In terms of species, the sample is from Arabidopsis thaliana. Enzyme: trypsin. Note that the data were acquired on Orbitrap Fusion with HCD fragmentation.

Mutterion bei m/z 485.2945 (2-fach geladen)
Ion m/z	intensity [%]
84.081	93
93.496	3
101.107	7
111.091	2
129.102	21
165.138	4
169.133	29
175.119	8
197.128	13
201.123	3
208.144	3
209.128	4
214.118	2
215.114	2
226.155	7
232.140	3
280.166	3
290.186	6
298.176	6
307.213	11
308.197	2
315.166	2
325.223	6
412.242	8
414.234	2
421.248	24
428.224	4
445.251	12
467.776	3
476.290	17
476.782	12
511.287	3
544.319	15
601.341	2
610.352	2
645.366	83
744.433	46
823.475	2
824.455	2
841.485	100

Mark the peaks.
y1 (175.119); y2 (232.140); y4 (445.251); y5 (544.319); y6 (645.366); y7 (744.433); y8 (841.485); y8(2+) (421.248); b2 (226.155); b3 (325.223); y2-NH3 (215.114); y4-NH3 (428.224); y8-H2O (823.475); y8-NH3 (824.455); y8-H2O(2+) (412.242); b2-H2O (208.144); b2-NH3 (209.128); b3-H2O (307.213); b3-NH3 (308.197); a1 (101.107); precursor-H2O(2+) (476.290); precursor-NH3(2+) (476.782); PV-CO internal (169.133); PV internal (197.128); VT internal (201.123); VN internal (214.118); PVT-H2O internal (280.166); PVT internal (298.176); TVN internal (315.166); VTVN internal (414.234); PVTVN internal (511.287); PVTVNV internal (610.352); K-NH3 immonium (84.081)

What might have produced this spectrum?
KPVTVNVGR
Probability: 99%

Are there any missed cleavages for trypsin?
It has none.

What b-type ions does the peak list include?
b2 and b3.

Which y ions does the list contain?
y1, y2, y4, y5, y6, y7 and y8.